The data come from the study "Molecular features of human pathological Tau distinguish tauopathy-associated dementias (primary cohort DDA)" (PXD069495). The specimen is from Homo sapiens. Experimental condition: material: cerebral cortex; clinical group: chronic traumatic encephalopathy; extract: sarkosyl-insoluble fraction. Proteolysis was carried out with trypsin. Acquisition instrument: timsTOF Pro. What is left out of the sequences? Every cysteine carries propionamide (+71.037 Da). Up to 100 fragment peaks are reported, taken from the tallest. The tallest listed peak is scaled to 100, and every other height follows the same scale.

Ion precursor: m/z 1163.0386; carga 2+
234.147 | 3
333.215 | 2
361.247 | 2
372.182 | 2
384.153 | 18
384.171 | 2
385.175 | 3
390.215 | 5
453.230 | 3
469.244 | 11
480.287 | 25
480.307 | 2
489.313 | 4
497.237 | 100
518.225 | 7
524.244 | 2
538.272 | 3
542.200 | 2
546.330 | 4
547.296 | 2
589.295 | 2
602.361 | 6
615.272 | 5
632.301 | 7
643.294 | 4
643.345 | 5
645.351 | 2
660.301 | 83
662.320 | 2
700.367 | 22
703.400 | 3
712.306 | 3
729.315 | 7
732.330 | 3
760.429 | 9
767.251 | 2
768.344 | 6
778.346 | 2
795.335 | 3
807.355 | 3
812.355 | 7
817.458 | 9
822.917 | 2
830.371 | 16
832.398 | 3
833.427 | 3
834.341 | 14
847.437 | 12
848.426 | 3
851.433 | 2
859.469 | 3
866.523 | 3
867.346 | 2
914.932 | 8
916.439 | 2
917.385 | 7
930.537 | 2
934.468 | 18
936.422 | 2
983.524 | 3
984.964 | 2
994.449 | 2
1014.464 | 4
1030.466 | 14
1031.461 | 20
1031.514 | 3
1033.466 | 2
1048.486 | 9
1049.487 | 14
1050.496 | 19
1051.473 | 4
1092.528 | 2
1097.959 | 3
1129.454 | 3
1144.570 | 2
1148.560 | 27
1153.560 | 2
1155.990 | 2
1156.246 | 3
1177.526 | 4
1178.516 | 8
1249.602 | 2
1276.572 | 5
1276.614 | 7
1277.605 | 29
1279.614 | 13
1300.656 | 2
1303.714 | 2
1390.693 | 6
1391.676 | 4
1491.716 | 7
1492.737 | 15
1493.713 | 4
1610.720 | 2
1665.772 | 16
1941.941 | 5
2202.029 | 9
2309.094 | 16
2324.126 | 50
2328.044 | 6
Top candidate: [Gln->pyro-Glu]-QSANLYCTLEVDSFGYFVSK
Probability: 0.99
Alternative assignments: none close
Molecular formula: C106H153N23O34S
Precursor error: -1.9 ppm
Explained intensity: 58%
Backbone bonds with an ion: 15 of 19
Taxon: Homo sapiens
Observed mass: 2324.063 Da
Fragment assignments: {"234.147": "y2+", "333.215": "y3+", "480.287": "y4+", "643.345": "y5+", "700.367": "y6+", "847.437": "y7+", "934.468": "y8+", "1049.487": "y9+", "1148.560": "y10+", "1277.605": "y11+", "1390.693": "y12+", "1491.716": "y13+", "1665.772": "y14+", "914.932": "y15++", "1941.941": "y16+", "384.153": "b4+", "497.237": "b5+", "660.301": "b6+", "834.341": "b7+", "1048.486": "b9+", "1177.526": "b10+", "1276.572": "b11+", "916.439": "y8-H2O+", "917.385": "b8-H2O+", "1030.466": "b9-H2O+", "1031.461": "b9-NH3+", "469.244": "a5+", "632.301": "a6+", "518.225": "internal-CTLE"}